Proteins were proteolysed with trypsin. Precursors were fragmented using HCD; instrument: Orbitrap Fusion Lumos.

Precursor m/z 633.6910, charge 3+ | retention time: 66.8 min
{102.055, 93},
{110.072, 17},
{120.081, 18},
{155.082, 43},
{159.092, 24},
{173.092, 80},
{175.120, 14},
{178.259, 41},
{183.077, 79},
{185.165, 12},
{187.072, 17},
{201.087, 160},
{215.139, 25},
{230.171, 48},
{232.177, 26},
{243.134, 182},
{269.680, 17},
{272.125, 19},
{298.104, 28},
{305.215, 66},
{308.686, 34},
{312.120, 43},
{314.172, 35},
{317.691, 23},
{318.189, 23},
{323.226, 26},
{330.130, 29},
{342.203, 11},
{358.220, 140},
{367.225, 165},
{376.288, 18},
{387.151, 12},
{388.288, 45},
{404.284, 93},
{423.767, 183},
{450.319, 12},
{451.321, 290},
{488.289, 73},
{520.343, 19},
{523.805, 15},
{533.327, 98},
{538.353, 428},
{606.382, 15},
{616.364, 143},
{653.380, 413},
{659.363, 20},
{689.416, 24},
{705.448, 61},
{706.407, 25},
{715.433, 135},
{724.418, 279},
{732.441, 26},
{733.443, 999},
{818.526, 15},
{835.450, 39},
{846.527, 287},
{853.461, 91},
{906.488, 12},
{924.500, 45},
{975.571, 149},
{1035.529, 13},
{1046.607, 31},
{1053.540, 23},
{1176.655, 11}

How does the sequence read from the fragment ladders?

From precursor m/z 633.6910 and charge 3+, the neutral mass comes to 1898.051 Da.

With water plus a proton (19.018) as the starting point, the y ladder from the C-terminus reads:
y1 451.321: +432.303 = K(+304.21)
y2 538.353: +87.032 = S
y3 653.380: +115.027 = D
y4 724.418: +71.038 = A
y5 853.461: +129.043 = E
y6 924.500: +71.039 = A
y7 1053.540: +129.040 = E
Subtracting the last y ion from MH+: 845.52 = an unassigned stretch

For the b series, read from the N-terminus and start from a proton (1.007):
b1 404.284: +403.277 = V with the terminal +304.21
b2 533.327: +129.043 = E
b4 733.443: +200.116 = possibly L/I + S, or T + V (order not shown)
b5 846.527: +113.084 = L/I
b6 975.571: +129.044 = E
b7 1046.607: +71.036 = A

Result: [TMTpro]-VE{200.116}LEAEADSK[TMTpro], incomplete where a mass is shown. Each L may be isoleucine.

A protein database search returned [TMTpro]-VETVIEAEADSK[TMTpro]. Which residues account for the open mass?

- TV: calculated 200.116, observed 200.116
Its calculated mass is 1898.049 Da, and the precursor gives 1898.051.

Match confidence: 99%
Labelled peaks: imm E (102.055) | int EA-28 (173.092) | int EA-18 (183.077) | int AD (187.072) | int EA (201.087) | int IE-28 (215.139) | int IE (243.134) | y2^2+ (269.680) | int AEA (272.125) | whole tag (305.215) | int EAE-18 (312.120) | int IEA (314.172) | y3-18^2+ (318.189) | int EAE (330.130) | int VIE (342.203) | a1 (376.288) | int AEAD (387.151) | b1 (404.284) | y1 (451.321) | y2-18 (520.343) | b2 (533.327) | y2 (538.353) | a3 (606.382) | b3-18 (616.364) | y3 (653.380) | a4 (705.448) | y4-18 (706.407) | b4-18 (715.433) | y4 (724.418) | b4 (733.443) | y5-18 (835.450) | b5 (846.527) | y5 (853.461) | y6-18 (906.488) | y6 (924.500) | b6 (975.571) | y7-18 (1035.529) | b7 (1046.607) | y7 (1053.540)